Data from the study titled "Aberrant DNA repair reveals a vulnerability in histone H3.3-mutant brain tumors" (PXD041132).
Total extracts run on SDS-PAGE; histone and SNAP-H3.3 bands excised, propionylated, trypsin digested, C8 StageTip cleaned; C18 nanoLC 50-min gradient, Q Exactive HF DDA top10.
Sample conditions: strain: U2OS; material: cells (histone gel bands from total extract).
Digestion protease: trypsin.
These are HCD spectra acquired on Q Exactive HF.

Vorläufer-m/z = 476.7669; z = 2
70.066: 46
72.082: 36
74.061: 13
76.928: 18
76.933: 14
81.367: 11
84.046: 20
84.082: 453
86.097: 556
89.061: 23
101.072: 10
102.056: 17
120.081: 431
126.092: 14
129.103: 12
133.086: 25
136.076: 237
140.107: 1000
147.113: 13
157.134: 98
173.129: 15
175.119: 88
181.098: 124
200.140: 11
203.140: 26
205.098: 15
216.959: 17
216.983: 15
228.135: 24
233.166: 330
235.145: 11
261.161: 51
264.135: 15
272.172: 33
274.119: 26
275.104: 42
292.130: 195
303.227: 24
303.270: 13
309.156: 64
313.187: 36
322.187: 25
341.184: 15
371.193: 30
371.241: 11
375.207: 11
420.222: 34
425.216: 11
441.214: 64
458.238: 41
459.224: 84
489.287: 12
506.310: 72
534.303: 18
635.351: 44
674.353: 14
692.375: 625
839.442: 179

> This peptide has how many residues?
Residues: 7.

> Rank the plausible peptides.
LFGEK(prop)FR, probable

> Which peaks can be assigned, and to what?
- imm E-H2O, 84.046
- imm L/I, 86.097
- imm E, 102.056
- imm F, 120.081
- y1, 175.119
- int. FG, 205.098
- a2, 233.166
- b2, 261.161
- y2, 322.187
- int. GEK(prop), 371.193
- y6 2+, 420.222
- y3-NH3, 489.287
- y3, 506.310
- y4, 635.351
- y5, 692.375
- y6, 839.442

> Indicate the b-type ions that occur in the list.
b2.